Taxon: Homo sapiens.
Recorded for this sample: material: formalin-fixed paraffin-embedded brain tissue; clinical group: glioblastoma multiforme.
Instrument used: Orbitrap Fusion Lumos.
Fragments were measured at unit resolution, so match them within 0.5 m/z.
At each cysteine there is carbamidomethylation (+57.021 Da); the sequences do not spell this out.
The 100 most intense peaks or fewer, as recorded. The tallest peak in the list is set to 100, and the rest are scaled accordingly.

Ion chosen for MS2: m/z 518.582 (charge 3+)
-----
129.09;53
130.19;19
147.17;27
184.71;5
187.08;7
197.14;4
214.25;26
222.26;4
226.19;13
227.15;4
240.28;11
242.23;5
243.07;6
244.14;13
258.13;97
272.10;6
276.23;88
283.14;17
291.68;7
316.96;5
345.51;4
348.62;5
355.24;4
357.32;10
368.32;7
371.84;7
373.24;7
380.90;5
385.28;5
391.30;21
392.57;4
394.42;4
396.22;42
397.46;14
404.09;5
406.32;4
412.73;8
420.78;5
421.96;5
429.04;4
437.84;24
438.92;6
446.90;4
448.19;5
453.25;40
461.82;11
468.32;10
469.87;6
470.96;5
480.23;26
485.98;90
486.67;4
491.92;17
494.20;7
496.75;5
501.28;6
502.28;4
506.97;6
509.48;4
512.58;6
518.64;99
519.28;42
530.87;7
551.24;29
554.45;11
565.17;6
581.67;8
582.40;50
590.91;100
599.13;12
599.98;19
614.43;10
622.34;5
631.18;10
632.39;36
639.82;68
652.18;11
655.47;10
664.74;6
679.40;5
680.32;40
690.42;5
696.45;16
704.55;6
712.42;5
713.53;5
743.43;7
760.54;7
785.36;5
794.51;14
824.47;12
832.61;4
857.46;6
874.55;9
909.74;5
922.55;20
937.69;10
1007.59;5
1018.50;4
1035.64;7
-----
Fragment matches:
147.17 y1 +K
760.54 y7
380.90 y7++
874.55 y9 +GG
437.84 y9++
599.13 y11++ +S(ph)R
713.53 y13++ +EV
258.13 b2 +QE
357.32 b3 +V
680.32 b5 +S(ph)R
794.51 b7 +GG
129.09 y1-H2O
582.40 b5-H3PO4
291.68 b5-H3PO4++
696.45 b7-H3PO4
348.62 b7-H3PO4++
406.32 b8-H3PO4++
655.47 b13-H3PO4++
485.98 parent-H3PO4+++
Likeliest peptide: QEVS(ph)RGGDLNLASK
Confidence: leaning, 75%
Neutral mass: 1552.724 Da